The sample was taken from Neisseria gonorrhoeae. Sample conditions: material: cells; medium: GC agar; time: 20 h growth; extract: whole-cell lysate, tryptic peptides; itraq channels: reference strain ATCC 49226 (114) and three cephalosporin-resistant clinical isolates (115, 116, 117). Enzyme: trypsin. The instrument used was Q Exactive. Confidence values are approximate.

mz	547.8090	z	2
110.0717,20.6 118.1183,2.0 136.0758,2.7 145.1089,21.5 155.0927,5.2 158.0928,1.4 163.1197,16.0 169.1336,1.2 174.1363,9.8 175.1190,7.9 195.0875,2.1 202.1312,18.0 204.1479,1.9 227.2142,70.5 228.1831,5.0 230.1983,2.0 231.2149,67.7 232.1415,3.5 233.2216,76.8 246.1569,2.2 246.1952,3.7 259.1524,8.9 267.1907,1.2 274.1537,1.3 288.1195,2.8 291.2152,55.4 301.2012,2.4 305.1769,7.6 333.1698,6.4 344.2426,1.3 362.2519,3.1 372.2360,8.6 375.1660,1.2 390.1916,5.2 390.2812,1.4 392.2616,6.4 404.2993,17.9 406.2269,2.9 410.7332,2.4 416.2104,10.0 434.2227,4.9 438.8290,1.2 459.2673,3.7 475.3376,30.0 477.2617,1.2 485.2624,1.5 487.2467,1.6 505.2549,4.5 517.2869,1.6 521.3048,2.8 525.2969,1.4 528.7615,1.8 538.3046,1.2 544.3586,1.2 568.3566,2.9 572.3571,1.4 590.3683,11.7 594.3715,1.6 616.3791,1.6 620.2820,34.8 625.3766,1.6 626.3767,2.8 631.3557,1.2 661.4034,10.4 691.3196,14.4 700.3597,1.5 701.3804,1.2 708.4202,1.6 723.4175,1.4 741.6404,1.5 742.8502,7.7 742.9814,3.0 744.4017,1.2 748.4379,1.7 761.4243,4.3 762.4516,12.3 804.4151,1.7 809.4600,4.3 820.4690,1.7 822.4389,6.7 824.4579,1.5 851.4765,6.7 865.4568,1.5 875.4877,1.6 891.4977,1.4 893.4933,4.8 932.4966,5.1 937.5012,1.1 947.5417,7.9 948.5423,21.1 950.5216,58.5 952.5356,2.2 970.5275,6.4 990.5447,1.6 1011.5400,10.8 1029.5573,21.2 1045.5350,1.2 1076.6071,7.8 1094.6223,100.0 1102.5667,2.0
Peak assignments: {"145.1089": "cleaved tag", "174.1363": "a1", "202.1312": "b1", "288.1195": "int. TAD", "291.2152": "y1", "305.1769": "a2", "333.1698": "b2", "404.2993": "y2", "406.2269": "a3", "416.2104": "b3-H2O", "434.2227": "b3", "475.3376": "y3", "477.2617": "a4", "487.2467": "b4-H2O", "505.2549": "b4", "572.3571": "y4-H2O", "590.3683": "y4", "620.2820": "b5", "661.4034": "y5", "691.3196": "b6", "762.4516": "y6", "804.4151": "b7", "875.4877": "y7-H2O", "893.4933": "y7"}
Rank 1: [iTRAQ4plex]-GMTADALK[iTRAQ4plex] (firm)
Monoisotopic mass: 1093.6045 Da
Error: -1.0 ppm
Bond coverage: 7 of 7
Neutral mass: 1093.603 Da
Order taken from the database: none